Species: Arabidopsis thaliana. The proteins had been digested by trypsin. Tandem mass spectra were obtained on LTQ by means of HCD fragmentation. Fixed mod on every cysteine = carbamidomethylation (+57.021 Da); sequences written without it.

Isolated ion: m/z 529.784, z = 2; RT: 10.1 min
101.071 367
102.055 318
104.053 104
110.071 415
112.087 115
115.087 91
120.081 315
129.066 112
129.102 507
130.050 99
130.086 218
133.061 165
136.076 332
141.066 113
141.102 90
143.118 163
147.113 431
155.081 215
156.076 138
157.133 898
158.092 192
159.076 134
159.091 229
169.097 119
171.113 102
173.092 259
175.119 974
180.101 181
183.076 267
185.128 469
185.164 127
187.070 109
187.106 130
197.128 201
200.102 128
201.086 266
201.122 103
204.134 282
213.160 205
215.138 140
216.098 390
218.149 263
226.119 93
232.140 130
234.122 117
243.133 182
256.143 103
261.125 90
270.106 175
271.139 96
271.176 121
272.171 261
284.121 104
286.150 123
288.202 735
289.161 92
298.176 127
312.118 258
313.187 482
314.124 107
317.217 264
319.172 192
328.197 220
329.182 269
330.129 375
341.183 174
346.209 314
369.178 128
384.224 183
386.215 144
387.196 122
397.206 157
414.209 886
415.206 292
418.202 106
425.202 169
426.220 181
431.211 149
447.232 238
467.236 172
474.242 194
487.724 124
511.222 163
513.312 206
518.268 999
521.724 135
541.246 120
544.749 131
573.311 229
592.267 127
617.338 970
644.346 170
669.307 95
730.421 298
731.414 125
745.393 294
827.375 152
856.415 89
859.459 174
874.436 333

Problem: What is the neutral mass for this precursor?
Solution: 1057.553 Da, the result of (m/z minus 1.00728) times 2.

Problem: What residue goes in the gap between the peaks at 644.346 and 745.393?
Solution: The separation is 101.047, consistent with threonine (T) at residue mass 101.048.

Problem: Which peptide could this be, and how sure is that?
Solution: AIETAVNQGR (very strong, 99%)

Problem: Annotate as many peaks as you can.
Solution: y1 +R (175.119) | y2 +G (232.140) | y4 +NQ (474.242) | y5 +V (573.311) | y6 +A (644.346) | y7 +T (745.393) | y8 +E (874.436) | b2 +AI (185.128) | y1-NH3 (158.092) | b4-H2O (397.206) | a2 (157.133) | imm. Q (101.071) | imm. E (102.055) | imm. R-NH3 (112.087)

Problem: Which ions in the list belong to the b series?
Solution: b2.

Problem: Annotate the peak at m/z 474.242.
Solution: The ion observed at m/z 474.242 is y4. It represents the last 4 residues (NQGR), charge 1+.

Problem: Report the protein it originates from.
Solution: Protein TIC110, chloroplastic (TIC110, Q8LPR9), residues 830 to 839 (shared; other genes: 3).

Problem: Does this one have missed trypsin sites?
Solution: Count: 0.